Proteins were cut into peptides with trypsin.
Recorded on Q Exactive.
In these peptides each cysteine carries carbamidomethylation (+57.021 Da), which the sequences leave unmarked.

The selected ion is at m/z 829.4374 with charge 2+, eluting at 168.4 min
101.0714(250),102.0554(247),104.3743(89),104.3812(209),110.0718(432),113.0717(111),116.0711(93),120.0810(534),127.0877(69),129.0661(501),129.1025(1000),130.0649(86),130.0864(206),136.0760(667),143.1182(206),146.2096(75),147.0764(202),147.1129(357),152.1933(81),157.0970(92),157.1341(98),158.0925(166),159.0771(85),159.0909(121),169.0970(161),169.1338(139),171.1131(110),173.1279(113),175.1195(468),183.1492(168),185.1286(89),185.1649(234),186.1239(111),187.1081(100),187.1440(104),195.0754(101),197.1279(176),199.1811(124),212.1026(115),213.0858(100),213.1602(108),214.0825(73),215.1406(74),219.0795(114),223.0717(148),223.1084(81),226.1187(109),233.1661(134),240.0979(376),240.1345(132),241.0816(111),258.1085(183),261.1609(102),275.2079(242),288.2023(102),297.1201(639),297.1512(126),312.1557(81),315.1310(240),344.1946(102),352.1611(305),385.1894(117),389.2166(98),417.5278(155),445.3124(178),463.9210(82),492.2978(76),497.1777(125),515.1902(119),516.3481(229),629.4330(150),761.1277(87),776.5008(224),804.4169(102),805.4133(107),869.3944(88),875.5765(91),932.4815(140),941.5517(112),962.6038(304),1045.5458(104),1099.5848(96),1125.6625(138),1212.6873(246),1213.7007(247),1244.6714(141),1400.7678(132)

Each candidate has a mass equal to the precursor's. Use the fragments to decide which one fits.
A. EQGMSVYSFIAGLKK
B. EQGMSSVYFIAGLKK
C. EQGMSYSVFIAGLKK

Pick C, EQGMSYSVFIAGLKK.

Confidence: 0.99
Interpreted peaks: 101.0714 -> imm Q | 102.0554 -> a_1 | 120.0810 -> imm F | 129.1025 -> y_1-H2O | 130.0864 -> y_1-NH3 | 136.0760 -> imm Y | 147.1129 -> y_1 | 240.0979 -> b_2-H2O | 241.0816 -> b_2-NH3 | 258.1085 -> b_2 | 275.2079 -> y_2 | 297.1201 -> b_3-H2O | 315.1310 -> b_3 | 389.2166 -> FIAG internal | 445.3124 -> y_4 | 515.1902 -> b_5-H2O | 516.3481 -> y_5 | 629.4330 -> y_6 | 776.5008 -> y_7 | 875.5765 -> y_8 | 962.6038 -> y_9 | 1125.6625 -> y_10 | 1212.6873 -> y_11 | 1213.7007 -> y_11 iso1 | 1400.7678 -> y_13